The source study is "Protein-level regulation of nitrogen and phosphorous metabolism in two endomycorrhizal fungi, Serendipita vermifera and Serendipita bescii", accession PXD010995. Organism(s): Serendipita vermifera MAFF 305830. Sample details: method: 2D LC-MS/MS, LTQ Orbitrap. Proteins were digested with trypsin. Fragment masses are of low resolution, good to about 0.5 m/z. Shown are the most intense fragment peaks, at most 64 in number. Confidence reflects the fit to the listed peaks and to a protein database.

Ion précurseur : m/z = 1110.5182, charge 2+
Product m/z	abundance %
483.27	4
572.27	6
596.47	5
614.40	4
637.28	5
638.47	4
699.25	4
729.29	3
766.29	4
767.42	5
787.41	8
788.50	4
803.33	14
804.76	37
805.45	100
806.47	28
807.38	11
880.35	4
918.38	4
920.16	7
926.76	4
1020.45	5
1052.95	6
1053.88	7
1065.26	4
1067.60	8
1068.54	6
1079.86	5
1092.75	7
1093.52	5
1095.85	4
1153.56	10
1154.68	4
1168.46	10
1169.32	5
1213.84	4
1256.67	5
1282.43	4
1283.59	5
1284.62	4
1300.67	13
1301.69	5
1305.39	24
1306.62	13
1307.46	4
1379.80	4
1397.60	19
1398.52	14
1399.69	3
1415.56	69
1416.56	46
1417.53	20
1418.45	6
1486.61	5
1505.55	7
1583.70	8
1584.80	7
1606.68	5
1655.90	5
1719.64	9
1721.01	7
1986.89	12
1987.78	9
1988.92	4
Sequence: DANTVLTSIHTFDPAAGC(+57.02)DSK (confident, 99%)
Molecular formula: C93H146N26O35S; Mass error: +2.4 ppm; Cleavages seen: 11 of 20; Measured neutral mass: 2219.022 Da; Residues the ladder does not order: A2-V5, S8-I9, P14-A15, A16-D19, S20-K21
Assigned peaks:
  637.28 y6
  805.45 y8
  920.16 y9
  1067.60 y10
  1168.46 y11
  1305.39 y12
  1505.55 y14
  1606.68 y15
  1719.64 y16
  1052.95 y20^2
  614.40 b6
  1153.56 b11
  1300.67 b12
  1415.56 b13
  1583.70 b15
  1986.89 b19
  787.41 y8-18
  483.27 b5-18
  596.47 b6-18
  1283.59 b12-17
  1397.60 b13-18
  788.50 y8-18 iso1
  806.47 y8 iso1
  1068.54 y10 iso1
  1154.68 b11 iso1
  1169.32 y11 iso1
  1284.62 b12-17 iso1
  1301.69 b12 iso1
  1398.52 b13-18 iso1
  1416.56 b13 iso1
  1584.80 b15 iso1
  1987.78 b19 iso1